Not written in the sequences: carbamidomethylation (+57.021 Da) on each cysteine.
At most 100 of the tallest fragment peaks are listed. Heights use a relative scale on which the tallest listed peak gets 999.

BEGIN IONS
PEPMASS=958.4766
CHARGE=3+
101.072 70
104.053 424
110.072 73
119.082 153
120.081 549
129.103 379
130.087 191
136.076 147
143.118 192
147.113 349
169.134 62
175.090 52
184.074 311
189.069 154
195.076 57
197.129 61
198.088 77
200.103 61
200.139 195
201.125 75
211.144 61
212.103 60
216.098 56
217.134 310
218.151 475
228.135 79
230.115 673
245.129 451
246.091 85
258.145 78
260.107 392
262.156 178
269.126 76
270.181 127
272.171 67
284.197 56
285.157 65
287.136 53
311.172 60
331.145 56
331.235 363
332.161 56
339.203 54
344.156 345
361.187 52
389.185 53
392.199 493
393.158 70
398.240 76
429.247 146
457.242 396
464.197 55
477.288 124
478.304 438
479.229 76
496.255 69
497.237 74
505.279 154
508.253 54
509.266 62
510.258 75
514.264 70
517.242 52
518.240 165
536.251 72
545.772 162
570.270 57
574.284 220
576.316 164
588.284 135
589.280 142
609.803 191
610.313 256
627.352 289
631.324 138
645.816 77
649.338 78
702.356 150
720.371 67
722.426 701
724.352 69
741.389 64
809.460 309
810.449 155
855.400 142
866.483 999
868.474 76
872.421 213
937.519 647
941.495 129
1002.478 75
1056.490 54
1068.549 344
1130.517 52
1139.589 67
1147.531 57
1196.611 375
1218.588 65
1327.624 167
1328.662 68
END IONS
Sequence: TQNLGINMFAGAASGIMGAMAGSPFFLAK
Estimated confidence: very strong, 99%
Modified residues: none; Formula: C128H201N33O36S3; Theoretical neutral mass: 2872.4074 Da; Share of listed intensity explained: 75%; Bonds covered: 19 of 28; Species: Neurospora crassa; Residues whose order the peaks leave open: T1-Q2, F9-A12, A13-M17, P24-F25
Ion assignments:
imm Q 101.072
imm M 104.053
imm F 120.081
y1-H2O 129.103
y1-NH3 130.087
y1 147.113
int MG 189.069
int ASG-H2O 198.088
int AGA 200.103
y2-H2O 200.139
y2-NH3 201.125
b2-H2O 212.103
int ASG 216.098
int PF-CO 217.134
y2 218.151
int NL 228.135
b2 230.115
int PF 245.129
int NM 246.091
int SGI 258.145
int MGA 260.107
int LGI 284.197
int NLG 285.157
int GAAS 287.136
int GAMA 331.145
y3 331.235
int SPF 332.161
b3 344.156
int SGIM 389.185
int PFF 392.199
int NMF 393.158
int NLGI 398.240
a4 429.247
b4 457.242
int NMFA 464.197
y4 478.304
int SPFF 479.229
b5-H2O 496.255
b5-NH3 497.237
int PFFL 505.279
b5 514.264
int PFFLA 576.316
b6-NH3 610.313
b6 627.352
y6 722.426
b7-NH3 724.352
b7 741.389
y7 809.460
b8-NH3 855.400
y8 866.483
b8 872.421
y9 937.519
b9-NH3 1002.478
y10 1068.549
b11-NH3 1130.517
y11 1139.589
y12 1196.611
b12 1218.588

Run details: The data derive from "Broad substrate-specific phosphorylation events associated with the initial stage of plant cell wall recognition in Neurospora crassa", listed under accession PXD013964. This one is from Neurospora crassa. Enzyme used for proteolysis: trypsin. The instrument was Q Exactive.